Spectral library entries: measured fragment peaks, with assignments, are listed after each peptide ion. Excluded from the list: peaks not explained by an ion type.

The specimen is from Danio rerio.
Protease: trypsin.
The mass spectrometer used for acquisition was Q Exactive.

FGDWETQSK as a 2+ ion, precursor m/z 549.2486
```text
84.045   0.09 <immonium E-H2O>
84.081   0.09 <immonium K-NH3>
88.040   0.02 <immonium D>
101.071   0.12 <immonium Q>
102.055   0.06 <immonium E>
120.081   1.00 <immonium F>
129.102   0.17 <y1-H2O>
130.086   0.05 <y1-NH3>
147.113   0.07 <y1>
159.091   0.13 <immonium W>
177.102   0.09 <a2>
205.097   0.09 <b2>
234.145   0.07 <y2>
302.113   0.03 <b3-H2O>
320.122   0.05 <b3>
344.193   0.02 <y3-H2O>
345.173   0.03 <y3-NH3>
463.249   0.10 <y4>
592.292   0.07 <y5>
778.368   0.06 <y6>
893.398   0.04 <y7>
950.421   0.07 <y8>
```
Confidence: very high, 99%

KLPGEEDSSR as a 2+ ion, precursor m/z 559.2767
```text
84.081   0.76 <immonium K-NH3>
86.097   0.43 <immonium L/I>
101.108   0.06 <a1>
112.087   0.07 <immonium R-NH3>
175.119   0.20 <y1>
224.175   0.08 <b2-H2O>
242.187   0.10 <b2>
284.123   0.06 <internal PGE>
349.184   0.18 <y3>
438.688   0.34 <y8^2+>
593.247   0.07 <y5>
722.295   0.07 <y6>
779.315   0.30 <y7>
876.368   1.00 <y8>
```
Confidence: very high, 99%

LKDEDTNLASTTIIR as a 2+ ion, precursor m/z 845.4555
```text
175.119   0.48 <y1>
197.129   0.07 <internal TI-H2O>
200.139   0.11 <internal NL-CO>
215.139   0.09 <internal TI>
216.098   0.08 <internal TN>
217.081   0.10 <internal DT>
225.160   0.08 <b2-NH3>
228.134   0.09 <internal NL>
242.186   0.41 <b2>
244.130   0.09 <internal KD>
245.076   0.10 <internal DE>
288.203   0.14 <y2>
339.203   0.07 <b3-H2O>
357.213   0.26 <b3>
400.219   0.15 <internal TNLA>
486.255   0.12 <b4>
502.333   0.13 <y4>
601.280   0.21 <b5>
603.381   0.13 <y5>
690.412   0.52 <y6>
702.330   0.10 <b6>
761.451   0.96 <y7>
780.402   0.08 <y14-NH3^2+>
788.910   0.25 <y14^2+>
789.411   0.35 <y14^2+ iso1>
836.943   0.16 <parent-NH3^2+>
874.534   0.35 <y8>
929.451   0.08 <b8>
988.577   0.48 <y9>
1089.621   0.54 <y10>
1204.648   0.47 <y11>
1333.684   0.25 <y12>
1430.708   0.10 <y13-H2O>
1448.721   1.00 <y13>
```
Confidence: very high, 99%